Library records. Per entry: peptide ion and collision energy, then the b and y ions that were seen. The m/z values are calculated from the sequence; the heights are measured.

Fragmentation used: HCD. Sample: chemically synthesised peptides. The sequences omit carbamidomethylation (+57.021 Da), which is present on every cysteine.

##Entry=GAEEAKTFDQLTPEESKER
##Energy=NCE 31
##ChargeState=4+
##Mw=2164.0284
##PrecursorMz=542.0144
|mass|I|assignment|
|-----|-----|-----|
|129.0659|25|b2|
|175.1190|10|y1|
|258.1085|7|b3|
|260.1479|3|y4++|
|292.1470|1|y7+++|
|304.1616|2|y2|
|324.6692|1|y5++|
|325.8296|2|y8+++|
|387.1510|2|b4|
|389.1905|2|y6++|
|432.2565|2|y3|
|437.7169|100|y7++|
|458.1881|1|b5|
|475.2167|4|b9++|
|488.2407|42|y8++|
|519.2885|10|y4|
|544.7828|8|y9++|
|569.9565|4|y14+++|
|593.6355|9|y15+++|
|608.8120|4|y10++|
|636.6497|7|y16+++|
|646.3119|2|b12++|
|648.3311|12|y5|
|666.3255|5|y11++|
|679.6639|3|y17+++|
|687.3308|3|b7|
|739.8597|2|y12++|
|777.3737|9|y6|
|790.3835|4|y13++|
|854.4310|1|y14++|
|874.4265|60|y7|
|949.4261|6|b9|
|975.4742|9|y8|
|1077.4847|1|b10|
|1088.5582|1|y9|

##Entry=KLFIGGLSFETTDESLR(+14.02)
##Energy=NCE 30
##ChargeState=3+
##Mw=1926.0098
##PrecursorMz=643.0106
|mass|I|assignment|
|-----|-----|-----|
|189.1346|14|y1|
|242.1863|5|b2|
|302.2187|7|y2|
|367.6876|8|y6++|
|389.2507|33|y3|
|408.7525|5|b8++|
|418.2114|5|y7++|
|502.3388|15|b4|
|518.2933|50|y4|
|559.3602|4|b5|
|597.3319|4|b11++|
|616.3817|13|b6|
|633.3203|89|y5|
|729.4658|30|b7|
|734.3679|78|y6|
|816.4978|41|b8|
|835.4156|100|y7|
|963.5662|34|b9|
|1092.6088|29|b10|
|1111.5266|7|y9|
|1193.6565|6|b11|
|1198.5586|3|y10|

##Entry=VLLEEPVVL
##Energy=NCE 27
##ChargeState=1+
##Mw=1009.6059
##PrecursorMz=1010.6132
|mass|I|assignment|
|-----|-----|-----|
|213.1598|13|b2|
|231.1703|13|y2|
|326.2438|9|b3|
|330.2387|2|y3|
|427.2915|100|y4|
|455.2864|18|b4|
|556.3341|23|y5|
|584.3290|30|b5|
|681.3818|14|b6|
|685.3767|1|y6|
|780.4502|27|b7|
|798.4608|2|y7|
|879.5186|20|b8|

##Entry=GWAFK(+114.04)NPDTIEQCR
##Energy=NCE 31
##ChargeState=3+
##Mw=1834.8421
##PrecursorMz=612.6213
|mass|I|assignment|
|-----|-----|-----|
|175.1190|7|y1|
|244.1080|82|b2|
|315.1452|22|b3|
|335.1496|11|y2|
|463.2082|26|y3|
|509.7347|16|y8++|
|566.7562|7|y9++|
|592.2508|77|y4|
|687.3279|3|b11++|
|687.8251|14|y10++|
|704.3514|8|b5|
|705.3348|37|y5|
|761.3594|11|y11++|
|796.8779|14|y12++|
|806.3825|54|y6|
|818.3944|10|b6|
|921.4095|13|y7|
|1018.4622|100|y8|
|1131.5217|3|b9|
|1132.5051|44|y9|
|1374.6431|4|y10|

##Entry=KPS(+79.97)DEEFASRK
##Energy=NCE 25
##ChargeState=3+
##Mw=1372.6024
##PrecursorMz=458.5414
|mass|I|assignment|
|-----|-----|-----|
|147.1128|3|y1|
|195.6266|2|y3++|
|226.1550|28|b2|
|231.1452|12|y4++|
|303.2139|1|y2|
|304.6794|52|y5++|
|369.2007|8|y6++|
|383.6364|1|b6++|
|390.2459|46|y3|
|433.7220|9|y7++|
|457.1706|1|b7++|
|461.2831|100|y4|
|491.2354|5|y8++|
|508.1803|8|b4|
|608.3515|43|y5|
|614.2557|4|b10++|
|623.2610|15|y10++|
|637.2229|30|b5|
|737.3940|4|y6|
|766.2655|65|b6|
|913.3339|16|b7|
|984.3710|1|b8|

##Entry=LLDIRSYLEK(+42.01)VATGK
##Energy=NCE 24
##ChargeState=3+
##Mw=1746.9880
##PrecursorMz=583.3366
|mass|I|assignment|
|-----|-----|-----|
|204.1343|1|y2|
|227.1754|9|b2|
|305.1819|2|y3|
|342.2024|2|b3|
|376.2191|4|y4|
|387.7214|1|y7++|
|431.2451|1|b7++|
|444.2635|1|y8++|
|475.2875|5|y5|
|552.3084|1|b9++|
|637.3611|3|b10++|
|645.3930|4|y6|
|647.3617|3|y11++|
|703.9037|12|y12++|
|761.4172|100|y13++|
|774.4356|5|y7|
|817.9592|26|y14++|
|861.4828|4|b7|
|887.5197|2|y8|
|974.5670|2|b8|
|1103.6095|1|b9|

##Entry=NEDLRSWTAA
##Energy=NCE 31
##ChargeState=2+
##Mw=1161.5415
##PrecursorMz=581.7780
|mass|I|assignment|
|-----|-----|-----|
|161.0921|93|y2|
|244.0928|69|b2|
|262.1397|19|y3|
|358.1721|4|b6++|
|359.1198|22|b3|
|451.2118|13|b7++|
|472.2038|4|b4|
|501.7356|20|b8++|
|537.2542|7|b9++|
|628.3049|19|b5|
|691.3522|30|y6|
|715.3369|13|b6|
|804.4363|31|y7|
|901.4163|44|b7|
|919.4632|100|y8|
|1002.4639|55|b8|
|1048.5059|9|y9|
|1073.5011|8|b9|

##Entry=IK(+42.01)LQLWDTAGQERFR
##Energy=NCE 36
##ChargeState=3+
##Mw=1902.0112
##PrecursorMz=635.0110
|mass|I|assignment|
|-----|-----|-----|
|175.1190|12|y1|
|239.6479|2|y3++|
|284.1969|56|b2|
|322.1874|7|y2|
|396.7092|3|y6++|
|397.2809|8|b3|
|432.2278|4|y7++|
|478.2885|8|y3|
|482.7516|85|y8++|
|525.3395|3|b4|
|540.2651|12|y9++|
|633.3047|32|y10++|
|689.8467|36|y11++|
|753.8760|35|y12++|
|792.4111|4|y6|
|810.4181|100|y13++|
|863.4482|3|y7|
|895.4708|30|y14++|
|964.4959|10|y8|
|1079.5228|4|y9|
|1265.6022|4|y10|
|1378.6863|2|y11|

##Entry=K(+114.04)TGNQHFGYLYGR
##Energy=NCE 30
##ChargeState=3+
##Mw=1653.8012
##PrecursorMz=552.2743
|mass|I|assignment|
|-----|-----|-----|
|175.1190|4|y1|
|232.1404|7|y2|
|344.1928|7|b2|
|390.6910|27|b6++|
|395.2037|19|y3|
|464.2252|10|b7++|
|492.7359|3|b8++|
|506.7536|20|y8++|
|508.2878|17|y4|
|515.2573|3|b4|
|570.7829|4|y9++|
|574.2676|4|b9++|
|627.8044|5|y10++|
|643.3158|16|b5|
|656.3151|100|y11++|
|671.3511|17|y5|
|706.8389|94|y12++|
|712.3413|15|b11++|
|728.3726|99|y6|
|780.3748|9|b6|
|875.4410|72|y7|
|1012.4999|15|y8|
|1140.5585|2|y9|

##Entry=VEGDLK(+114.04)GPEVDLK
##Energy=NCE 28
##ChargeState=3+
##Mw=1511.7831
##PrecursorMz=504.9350
|mass|I|assignment|
|-----|-----|-----|
|147.1128|10|y1|
|229.1183|41|b2|
|260.1969|35|y2|
|286.1397|6|b3|
|350.6974|7|y6++|
|375.2238|11|y3|
|378.6980|4|b6++|
|379.2082|11|y7++|
|401.1667|9|b4|
|474.2922|9|y4|
|500.2771|18|y8++|
|514.2507|6|b5|
|556.8192|16|y9++|
|603.3348|9|y5|
|614.3326|11|y10++|
|642.8433|42|y11++|
|700.3876|35|y6|
|707.3646|30|y12++|
|756.3887|5|b6|
|757.4091|100|y7|
|813.4101|3|b7|
|910.4629|5|b8|
|999.5469|11|y8|

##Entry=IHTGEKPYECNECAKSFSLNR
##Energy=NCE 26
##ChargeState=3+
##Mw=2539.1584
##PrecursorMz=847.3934
|mass|I|assignment|
|-----|-----|-----|
|175.1190|2|y1|
|251.1503|43|b2|
|289.1619|2|y2|
|352.1979|14|b3|
|489.2780|3|y4|
|538.2620|5|b5|
|541.7742|6|y9++|
|636.3464|5|y5|
|663.3170|3|y11++|
|666.3569|8|b6|
|723.3784|19|y6|
|729.8195|3|b12++|
|743.3323|4|y12++|
|807.8536|3|y13++|
|809.8348|4|b13++|
|845.3534|4|b14++|
|851.4734|11|y7|
|889.3853|2|y14++|
|909.4009|4|b15++|
|922.5105|6|y8|
|937.9116|51|y15++|
|1001.9591|17|y16++|
|1055.5156|4|b9|
|1066.4805|2|y17++|
|1082.5411|7|y9|
|1094.9911|35|y18++|
|1145.5150|100|y19++|
|1325.6267|4|y11|
|1485.6573|3|y12|
|1874.8160|4|y15|

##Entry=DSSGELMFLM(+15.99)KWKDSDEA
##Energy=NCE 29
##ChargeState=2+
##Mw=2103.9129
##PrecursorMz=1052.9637
|mass|I|assignment|
|-----|-----|-----|
|476.1623|78|b5|
|589.2464|72|b6|
|664.2784|67|y6|
|693.3239|17|y11++|
|720.2869|44|b7|
|815.3862|33|y13++|
|842.8891|56|b14++|
|850.3577|50|y7|
|867.3553|39|b8|
|879.9075|22|y14++|
|908.4182|22|y15++|
|943.9186|100|b16++|
|951.9343|39|y16++|
|978.4527|83|y8|
|980.4393|22|b9|
|995.4503|39|y17++|
|1008.4399|56|b17++|
|1125.4882|39|y9|
|1238.5721|33|y10|
|1385.6406|39|y11|